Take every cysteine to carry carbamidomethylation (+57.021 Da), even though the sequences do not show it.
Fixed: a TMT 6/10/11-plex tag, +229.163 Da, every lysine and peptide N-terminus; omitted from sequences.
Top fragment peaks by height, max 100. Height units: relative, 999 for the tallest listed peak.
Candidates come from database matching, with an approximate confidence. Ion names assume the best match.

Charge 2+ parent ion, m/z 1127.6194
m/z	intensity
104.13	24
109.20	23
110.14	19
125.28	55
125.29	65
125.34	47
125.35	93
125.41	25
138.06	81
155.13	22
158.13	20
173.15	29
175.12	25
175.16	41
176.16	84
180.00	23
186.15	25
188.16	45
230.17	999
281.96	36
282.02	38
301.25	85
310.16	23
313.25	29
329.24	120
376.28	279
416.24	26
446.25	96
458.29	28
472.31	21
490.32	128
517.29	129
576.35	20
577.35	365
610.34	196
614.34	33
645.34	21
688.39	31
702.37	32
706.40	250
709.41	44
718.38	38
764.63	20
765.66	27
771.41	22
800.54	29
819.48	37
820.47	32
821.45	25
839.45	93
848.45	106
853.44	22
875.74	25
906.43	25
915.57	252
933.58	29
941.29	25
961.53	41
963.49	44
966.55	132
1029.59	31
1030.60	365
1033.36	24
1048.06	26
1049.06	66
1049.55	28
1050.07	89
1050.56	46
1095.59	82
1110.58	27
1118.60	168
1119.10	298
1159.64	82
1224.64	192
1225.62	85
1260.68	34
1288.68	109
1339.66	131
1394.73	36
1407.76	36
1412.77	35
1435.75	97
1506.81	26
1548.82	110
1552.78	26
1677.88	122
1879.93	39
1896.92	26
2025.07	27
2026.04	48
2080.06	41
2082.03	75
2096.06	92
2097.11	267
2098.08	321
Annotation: 376.28 y1 +K | 490.32 y2 +N | 577.35 y3 +S | 706.40 y4 +E | 819.48 y5 +I | 966.55 y6 +F | 1095.59 y7 +E | 1224.64 y8 +E | 1339.66 y9 +D | 963.49 y12++ +NKD | 329.24 b1 +V | 800.54 b3 +NK | 915.57 b4 +D | 1030.60 b5 +D | 1159.64 b6 +E | 1288.68 b7 +E | 1435.75 b8 +F | 718.38 b8++ | 1548.82 b9 +I | 1677.88 b10 +E | 839.45 b10++ | 472.31 y2-H2O | 688.39 y4-H2O | 301.25 a1 | 1260.68 a7 | 1407.76 a8 | 1118.60 p-H2O++ | 1119.10 p-NH3++ | 230.17 tag ion
Possible peptides: {"VNKDDEEFIESNK": "99%"}
PTMs: only the fixed ones; Chemical formula: C90[13C]12H163N20[15N]3O33; Monoisotopic mass: 2253.2097 Da; Precursor error: +6.4 ppm; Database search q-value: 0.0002; Protein match: Ceruloplasmin (CP, P00450); Residues: 945-957; Precursor neutral mass: 2253.224 Da

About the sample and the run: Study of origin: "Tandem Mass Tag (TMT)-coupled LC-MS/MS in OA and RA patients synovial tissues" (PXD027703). Taxonomy: Homo sapiens. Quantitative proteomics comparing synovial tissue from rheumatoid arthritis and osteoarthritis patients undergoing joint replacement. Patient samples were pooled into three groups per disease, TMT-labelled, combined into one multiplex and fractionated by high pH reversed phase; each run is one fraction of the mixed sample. Sample conditions: run type: fraction series; material: synovial tissue; mixed groups: rheumatoid arthritis pools and osteoarthritis pools; extract: high pH reversed-phase peptide fraction. The protein sample was treated with trypsin for digestion. Recorded with HCD fragmentation (instrument: Q Exactive).